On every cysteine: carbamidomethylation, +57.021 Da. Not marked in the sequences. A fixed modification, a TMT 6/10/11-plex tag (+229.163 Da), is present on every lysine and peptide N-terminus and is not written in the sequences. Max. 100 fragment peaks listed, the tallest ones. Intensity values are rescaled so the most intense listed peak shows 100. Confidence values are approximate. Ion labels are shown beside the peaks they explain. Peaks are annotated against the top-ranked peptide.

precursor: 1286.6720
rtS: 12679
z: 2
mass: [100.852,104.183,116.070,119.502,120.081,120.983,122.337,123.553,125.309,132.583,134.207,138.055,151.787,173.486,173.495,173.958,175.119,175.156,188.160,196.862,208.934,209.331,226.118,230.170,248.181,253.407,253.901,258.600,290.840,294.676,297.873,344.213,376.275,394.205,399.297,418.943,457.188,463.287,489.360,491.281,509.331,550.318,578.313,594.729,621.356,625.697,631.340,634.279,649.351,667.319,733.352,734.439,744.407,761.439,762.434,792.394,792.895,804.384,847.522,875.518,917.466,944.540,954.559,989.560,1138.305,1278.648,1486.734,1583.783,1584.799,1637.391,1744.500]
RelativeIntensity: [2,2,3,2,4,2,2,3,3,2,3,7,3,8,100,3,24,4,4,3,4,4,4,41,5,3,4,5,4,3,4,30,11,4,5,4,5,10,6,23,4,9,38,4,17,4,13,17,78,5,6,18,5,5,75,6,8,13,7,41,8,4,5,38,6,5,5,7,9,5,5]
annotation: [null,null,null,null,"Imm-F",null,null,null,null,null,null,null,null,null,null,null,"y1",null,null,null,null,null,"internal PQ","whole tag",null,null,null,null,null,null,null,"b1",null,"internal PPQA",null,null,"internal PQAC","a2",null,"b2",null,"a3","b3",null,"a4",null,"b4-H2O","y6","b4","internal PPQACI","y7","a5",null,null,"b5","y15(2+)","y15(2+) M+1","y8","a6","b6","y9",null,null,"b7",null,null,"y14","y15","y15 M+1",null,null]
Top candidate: NFSAIINPPQACILAVGASEDR 99%
Modified residues: only the fixed ones
Formula: C109[13C]4H183N30[15N]O35S
Mass error: -0.9 ppm
Bond coverage: 13 of 21
Order not shown by the fragments: P9-I13, G17-D21

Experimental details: Origin (species): Sus scrofa domesticus. Conditions of this sample: strain: Large White; material: myocardial tissue. The proteins had been digested by trypsin. Spectra from Orbitrap Fusion, fragmentation method HCD.